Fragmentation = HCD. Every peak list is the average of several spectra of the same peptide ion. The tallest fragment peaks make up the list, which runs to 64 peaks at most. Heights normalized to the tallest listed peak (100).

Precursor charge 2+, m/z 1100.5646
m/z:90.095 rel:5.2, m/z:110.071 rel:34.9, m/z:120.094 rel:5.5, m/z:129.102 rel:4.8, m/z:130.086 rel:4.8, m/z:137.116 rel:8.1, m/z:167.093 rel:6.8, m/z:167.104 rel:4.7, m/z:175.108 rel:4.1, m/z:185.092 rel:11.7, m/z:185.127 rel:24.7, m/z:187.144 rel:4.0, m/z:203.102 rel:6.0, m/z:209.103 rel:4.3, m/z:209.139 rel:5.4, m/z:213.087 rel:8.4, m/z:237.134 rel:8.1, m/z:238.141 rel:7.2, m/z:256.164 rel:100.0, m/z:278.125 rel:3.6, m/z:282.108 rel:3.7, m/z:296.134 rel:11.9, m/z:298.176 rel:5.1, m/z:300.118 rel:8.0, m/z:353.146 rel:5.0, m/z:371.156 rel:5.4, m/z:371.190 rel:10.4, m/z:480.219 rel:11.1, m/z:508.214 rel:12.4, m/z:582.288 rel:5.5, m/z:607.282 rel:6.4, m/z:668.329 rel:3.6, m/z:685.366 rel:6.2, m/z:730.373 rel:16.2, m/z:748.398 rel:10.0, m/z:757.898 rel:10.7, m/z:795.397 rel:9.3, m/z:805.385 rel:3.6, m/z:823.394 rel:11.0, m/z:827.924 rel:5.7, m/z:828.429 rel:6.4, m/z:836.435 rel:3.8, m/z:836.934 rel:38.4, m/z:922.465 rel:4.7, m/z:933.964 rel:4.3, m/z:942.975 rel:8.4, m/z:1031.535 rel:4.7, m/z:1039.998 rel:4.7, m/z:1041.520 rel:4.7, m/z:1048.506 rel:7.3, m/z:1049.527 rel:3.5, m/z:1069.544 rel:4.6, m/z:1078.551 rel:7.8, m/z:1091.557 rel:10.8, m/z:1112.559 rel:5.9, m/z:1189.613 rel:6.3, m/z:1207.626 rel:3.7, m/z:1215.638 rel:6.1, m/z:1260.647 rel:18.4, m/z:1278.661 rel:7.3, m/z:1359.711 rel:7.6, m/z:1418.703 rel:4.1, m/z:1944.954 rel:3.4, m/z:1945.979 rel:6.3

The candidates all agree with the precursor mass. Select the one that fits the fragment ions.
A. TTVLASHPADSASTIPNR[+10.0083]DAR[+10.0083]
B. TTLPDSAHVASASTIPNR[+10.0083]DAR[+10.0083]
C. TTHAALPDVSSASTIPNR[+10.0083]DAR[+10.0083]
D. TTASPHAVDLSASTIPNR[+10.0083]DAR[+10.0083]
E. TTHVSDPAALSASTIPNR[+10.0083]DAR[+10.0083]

B, sequence TTLPDSAHVASASTIPNR[+10.0083]DAR[+10.0083]. Tally of matched b and y ions: 8 for A, 13 for B, 8 for C, 8 for D and 8 for E.

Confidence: near certain, 99%
Interpreted peaks:
- imm H, 110.071
- a2, 175.108
- b2-H2O, 185.092
- y1, 185.127
- b2, 203.102
- AH internal, 209.103
- HV-CO internal, 209.139
- PD internal, 213.087
- HV internal, 237.134
- y2, 256.164
- SAH-H2O internal, 278.125
- PDS-H2O internal, 282.108
- SAH internal, 296.134
- b3-H2O, 298.176
- PDS internal, 300.118
- PDSA internal, 371.156
- y3, 371.190
- PDSAH internal, 508.214
- PDSAHV internal, 607.282
- b7-H2O, 668.329
- y6, 748.398
- y14++, 757.898
- a8, 795.397
- b8-H2O, 805.385
- b8, 823.394
- y16-H2O++, 827.924
- y16-NH3++, 828.429
- y16++, 836.934
- b9, 922.465
- y18-H2O++, 933.964
- y18++, 942.975
- y20-NH3++, 1041.520
- parent-H2O++, 1091.557
- y11-H2O, 1189.613
- y11, 1207.626
- y12-H2O, 1260.647
- y12, 1278.661
- y13-H2O, 1359.711
- b19, 1944.954
- b19 M+1, 1945.979